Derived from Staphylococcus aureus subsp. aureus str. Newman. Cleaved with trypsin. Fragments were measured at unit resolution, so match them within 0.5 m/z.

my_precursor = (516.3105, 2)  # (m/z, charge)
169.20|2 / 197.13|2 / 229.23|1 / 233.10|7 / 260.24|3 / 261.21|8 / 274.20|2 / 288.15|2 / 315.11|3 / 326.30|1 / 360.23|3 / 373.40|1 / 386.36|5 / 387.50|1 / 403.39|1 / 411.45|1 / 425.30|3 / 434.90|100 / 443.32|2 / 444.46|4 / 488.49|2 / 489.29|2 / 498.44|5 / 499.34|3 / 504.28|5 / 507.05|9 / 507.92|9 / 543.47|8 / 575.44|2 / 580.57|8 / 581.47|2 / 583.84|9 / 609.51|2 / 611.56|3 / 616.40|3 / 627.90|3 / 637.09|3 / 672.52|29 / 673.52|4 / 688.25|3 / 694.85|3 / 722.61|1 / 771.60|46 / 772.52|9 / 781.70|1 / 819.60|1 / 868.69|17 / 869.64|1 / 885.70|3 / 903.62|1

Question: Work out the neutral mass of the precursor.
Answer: Taking the proton mass 1.00728 off the m/z and then multiplying by 2 gives 1030.606 Da.

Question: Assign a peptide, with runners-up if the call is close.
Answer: YPVEVAILK
Certainty: 99%

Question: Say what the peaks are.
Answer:
| m/z | ion |
|---|---|
| 260.24 | y2+ |
| 261.21 | b2+ |
| 360.23 | b3+ |
| 373.40 | y3+ |
| 386.36 | y7++ |
| 434.90 | y8++ |
| 444.46 | y4+ |
| 489.29 | b4+ |
| 507.05 | precursor-H2O++ |
| 543.47 | y5+ |
| 672.52 | y6+ |
| 673.52 | y6+ isotope |
| 771.60 | y7+ |
| 772.52 | b7+ |
| 868.69 | y8+ |
| 869.64 | y8+ isotope |
| 885.70 | b8+ |

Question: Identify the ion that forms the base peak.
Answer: m/z 434.90 is y8++: the last 8 residues (PVEVAILK), charge 2+.